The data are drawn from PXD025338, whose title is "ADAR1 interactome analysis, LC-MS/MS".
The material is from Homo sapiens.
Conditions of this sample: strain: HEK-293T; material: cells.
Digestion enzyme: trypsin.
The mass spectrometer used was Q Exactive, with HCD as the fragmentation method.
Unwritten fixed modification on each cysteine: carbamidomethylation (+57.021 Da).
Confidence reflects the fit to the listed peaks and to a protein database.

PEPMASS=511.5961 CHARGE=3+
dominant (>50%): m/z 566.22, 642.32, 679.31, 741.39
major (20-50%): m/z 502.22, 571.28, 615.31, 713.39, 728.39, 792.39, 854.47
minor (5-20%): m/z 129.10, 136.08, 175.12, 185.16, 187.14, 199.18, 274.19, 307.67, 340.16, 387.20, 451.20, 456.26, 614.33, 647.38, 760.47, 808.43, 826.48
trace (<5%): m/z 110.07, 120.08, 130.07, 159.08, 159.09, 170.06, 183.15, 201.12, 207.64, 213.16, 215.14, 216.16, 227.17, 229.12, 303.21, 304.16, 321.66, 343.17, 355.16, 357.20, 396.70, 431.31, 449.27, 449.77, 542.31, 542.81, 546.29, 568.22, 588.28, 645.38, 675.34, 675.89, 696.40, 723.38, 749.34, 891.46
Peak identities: y(1) (175.12) | y(2) (304.16) | y(3) (451.20) | y(4) (566.22) | y(5) (679.31) | y(5)++ (340.16) | y(6) (792.39) | y(6)++ (396.70) | y(7) (891.46) | b(3) (343.17) | b(4) (456.26) | b(5) (571.28) | b(6) (642.32) | b(6)++ (321.66) | b(7) (741.39) | b(8) (854.47) | b(11)++ (615.31) | y(3)-CH4SO (387.20) | y(4)-CH4SO (502.22) | y(6)-CH4SO (728.39) | b(7)-H2O (723.38) | a(6) (614.33) | a(7) (713.39) | a(8) (826.48) | internal-VL-CO (185.16) | internal-LI-CO (199.18) | internal-DI-CO (201.12) | internal-VL (213.16) | internal-LI (227.17) | internal-DI (229.12)
Candidate peptides:
  ARDIN(+0.98)AVLIDM(+15.99)ER (confidence 99%)
PTMs: deamidation on N5 and oxidation on M11 | Share of listed intensity explained: 84% | Bond coverage: 10 of 12 | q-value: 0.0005 | Source protein: Double-stranded RNA-specific adenosine deaminase (ADAR, P55265) | Protein positions: 327-339